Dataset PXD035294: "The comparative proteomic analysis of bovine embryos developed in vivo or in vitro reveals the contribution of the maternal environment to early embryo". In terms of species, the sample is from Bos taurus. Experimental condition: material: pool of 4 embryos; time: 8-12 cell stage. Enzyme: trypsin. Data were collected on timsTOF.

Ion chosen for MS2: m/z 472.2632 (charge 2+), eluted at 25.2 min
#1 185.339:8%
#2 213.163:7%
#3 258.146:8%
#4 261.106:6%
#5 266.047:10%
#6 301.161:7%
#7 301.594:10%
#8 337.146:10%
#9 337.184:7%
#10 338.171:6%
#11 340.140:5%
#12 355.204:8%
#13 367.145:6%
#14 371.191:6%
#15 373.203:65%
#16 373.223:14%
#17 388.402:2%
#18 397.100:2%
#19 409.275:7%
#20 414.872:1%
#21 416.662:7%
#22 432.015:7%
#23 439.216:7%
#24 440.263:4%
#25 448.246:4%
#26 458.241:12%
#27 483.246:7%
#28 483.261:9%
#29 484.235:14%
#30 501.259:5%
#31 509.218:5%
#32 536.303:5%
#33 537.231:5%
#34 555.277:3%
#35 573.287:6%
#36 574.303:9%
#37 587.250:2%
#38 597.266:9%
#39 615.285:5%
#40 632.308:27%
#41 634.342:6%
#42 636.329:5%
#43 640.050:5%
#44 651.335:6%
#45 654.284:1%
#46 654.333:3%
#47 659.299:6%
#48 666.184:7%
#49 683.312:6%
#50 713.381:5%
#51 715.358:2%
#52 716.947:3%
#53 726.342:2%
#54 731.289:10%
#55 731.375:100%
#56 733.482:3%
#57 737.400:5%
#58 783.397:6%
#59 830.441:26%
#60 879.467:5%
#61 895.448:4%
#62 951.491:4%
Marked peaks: y3 +PEK (373.203); y4 +Q (501.259); y5 +M (632.308); y6 +V (731.375); y7 +V (830.441); b2 +LV (213.163); y2-H2O (258.146); y3-H2O (355.204); y4-H2O (483.261); y4-NH3 (484.235); y5-NH3 (615.285); internal VVMQ (458.241)
Match: LVVMQPEK 99%
PTMs: none; Share of listed intensity explained: 51%; Bond coverage: 5 of 7; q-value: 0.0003; Stretches of unproven order: P6-K8